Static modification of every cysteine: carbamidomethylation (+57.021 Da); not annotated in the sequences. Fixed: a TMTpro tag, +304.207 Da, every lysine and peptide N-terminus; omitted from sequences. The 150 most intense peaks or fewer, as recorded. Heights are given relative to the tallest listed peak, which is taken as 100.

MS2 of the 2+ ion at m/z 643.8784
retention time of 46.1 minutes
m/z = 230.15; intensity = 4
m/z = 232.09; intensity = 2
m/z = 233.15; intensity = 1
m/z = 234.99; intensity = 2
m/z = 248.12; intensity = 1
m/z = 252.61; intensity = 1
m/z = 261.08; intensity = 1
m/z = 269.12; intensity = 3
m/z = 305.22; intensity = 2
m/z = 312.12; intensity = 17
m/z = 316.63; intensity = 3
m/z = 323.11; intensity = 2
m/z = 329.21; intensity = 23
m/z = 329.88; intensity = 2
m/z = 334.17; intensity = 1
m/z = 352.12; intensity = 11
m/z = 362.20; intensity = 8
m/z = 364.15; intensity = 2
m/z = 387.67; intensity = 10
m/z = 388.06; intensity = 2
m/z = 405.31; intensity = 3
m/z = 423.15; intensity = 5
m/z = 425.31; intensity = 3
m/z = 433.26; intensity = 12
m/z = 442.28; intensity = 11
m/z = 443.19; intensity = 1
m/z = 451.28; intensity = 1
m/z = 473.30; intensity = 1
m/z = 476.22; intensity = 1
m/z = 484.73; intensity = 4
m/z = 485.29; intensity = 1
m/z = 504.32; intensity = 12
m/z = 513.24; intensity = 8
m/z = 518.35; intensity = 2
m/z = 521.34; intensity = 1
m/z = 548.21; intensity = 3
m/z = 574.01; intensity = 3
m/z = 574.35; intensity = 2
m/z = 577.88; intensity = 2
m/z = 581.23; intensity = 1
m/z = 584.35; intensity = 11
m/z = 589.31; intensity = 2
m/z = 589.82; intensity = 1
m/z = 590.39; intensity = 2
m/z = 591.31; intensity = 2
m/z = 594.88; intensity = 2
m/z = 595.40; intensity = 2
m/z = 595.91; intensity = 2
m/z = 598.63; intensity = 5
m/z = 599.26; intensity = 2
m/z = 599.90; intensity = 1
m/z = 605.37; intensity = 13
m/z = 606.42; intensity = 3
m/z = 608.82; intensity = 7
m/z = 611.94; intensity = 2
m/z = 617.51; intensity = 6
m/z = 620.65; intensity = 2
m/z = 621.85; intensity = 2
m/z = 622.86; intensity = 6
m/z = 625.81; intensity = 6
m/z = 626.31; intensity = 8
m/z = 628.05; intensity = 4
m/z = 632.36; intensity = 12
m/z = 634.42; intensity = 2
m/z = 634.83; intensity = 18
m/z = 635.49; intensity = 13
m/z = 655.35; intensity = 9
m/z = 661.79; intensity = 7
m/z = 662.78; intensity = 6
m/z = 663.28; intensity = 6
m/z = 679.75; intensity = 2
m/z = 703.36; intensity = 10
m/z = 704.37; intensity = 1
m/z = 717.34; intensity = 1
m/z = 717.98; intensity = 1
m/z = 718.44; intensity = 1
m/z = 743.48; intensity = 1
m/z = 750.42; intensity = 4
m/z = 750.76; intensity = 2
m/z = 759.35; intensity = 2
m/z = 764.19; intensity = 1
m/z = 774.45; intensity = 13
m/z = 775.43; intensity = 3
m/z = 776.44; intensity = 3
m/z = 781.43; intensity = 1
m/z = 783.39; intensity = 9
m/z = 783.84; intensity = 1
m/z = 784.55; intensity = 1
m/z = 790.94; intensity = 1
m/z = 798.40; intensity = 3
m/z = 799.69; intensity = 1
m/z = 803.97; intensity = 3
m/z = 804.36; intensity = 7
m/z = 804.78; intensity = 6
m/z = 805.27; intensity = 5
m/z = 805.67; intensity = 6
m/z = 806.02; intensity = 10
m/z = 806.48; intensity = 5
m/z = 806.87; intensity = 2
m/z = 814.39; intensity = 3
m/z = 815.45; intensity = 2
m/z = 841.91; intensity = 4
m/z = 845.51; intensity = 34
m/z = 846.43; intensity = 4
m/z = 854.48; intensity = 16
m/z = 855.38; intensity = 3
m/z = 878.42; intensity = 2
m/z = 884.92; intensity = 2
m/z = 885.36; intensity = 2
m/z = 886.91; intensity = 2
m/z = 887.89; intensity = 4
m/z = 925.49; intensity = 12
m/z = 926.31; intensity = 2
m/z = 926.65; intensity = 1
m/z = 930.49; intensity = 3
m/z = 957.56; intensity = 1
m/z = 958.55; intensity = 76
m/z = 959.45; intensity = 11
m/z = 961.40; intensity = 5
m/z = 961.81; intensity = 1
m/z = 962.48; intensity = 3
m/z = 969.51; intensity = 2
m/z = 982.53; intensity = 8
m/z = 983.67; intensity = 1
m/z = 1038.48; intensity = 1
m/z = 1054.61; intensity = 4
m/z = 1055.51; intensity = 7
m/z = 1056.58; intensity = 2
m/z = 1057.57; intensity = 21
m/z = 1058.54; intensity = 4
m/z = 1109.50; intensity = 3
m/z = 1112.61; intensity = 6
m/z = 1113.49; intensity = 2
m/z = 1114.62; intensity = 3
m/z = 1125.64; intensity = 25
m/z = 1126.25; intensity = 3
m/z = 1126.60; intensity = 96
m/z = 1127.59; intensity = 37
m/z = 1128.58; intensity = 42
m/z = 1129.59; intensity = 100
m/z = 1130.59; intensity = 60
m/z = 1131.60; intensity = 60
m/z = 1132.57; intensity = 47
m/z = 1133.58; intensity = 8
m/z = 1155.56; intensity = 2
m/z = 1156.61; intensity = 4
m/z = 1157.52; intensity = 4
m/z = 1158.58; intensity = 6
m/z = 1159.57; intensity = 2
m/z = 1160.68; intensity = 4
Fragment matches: 232.09 (y2), 312.12 (y3-NH3), 329.21 (y3), 362.20 (b1), 405.31 (a2), 425.31 (y4-NH3), 433.26 (b2), 442.28 (y4), 443.19 (y4 isotope), 504.32 (b3), 513.24 (y5), 584.35 (y6), 632.36 (b4), 634.83 (precursor-H2O^2), 655.35 (y7), 703.36 (b5), 704.37 (b5 isotope), 774.45 (b6), 775.43 (b6 isotope), 783.39 (y8), 845.51 (b7), 846.43 (b7 isotope), 854.48 (y9), 855.38 (y9 isotope), 925.49 (y10), 926.31 (y10 isotope), 958.55 (b8), 959.45 (b8 isotope), 1112.61 (b10), 1113.49 (b10 isotope)
Peptide call: GAAQAAALPGR (confident, 99%)
Modified residues: only the fixed ones | Elemental formula: C49[13C]7H96N16[15N]2O16 | Precursor error: -0.4 ppm | Explained intensity: 29% | Bonds covered: 10 of 10 | Protein: Phosphatase (KY5_1499c, A0A291Q4U6) | Precursor neutral mass: 1285.742 Da | Order not shown by the fragments: none

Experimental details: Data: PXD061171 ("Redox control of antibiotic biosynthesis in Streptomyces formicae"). This one is from Streptomyces formicae. Experimental condition: material: whole-cell biomass; medium: SFM agar; time: 5 days growth. Enzyme: trypsin. Data were collected with CID fragmentation on Orbitrap Eclipse. Fragments were measured at unit resolution, so match them within 0.5 m/z.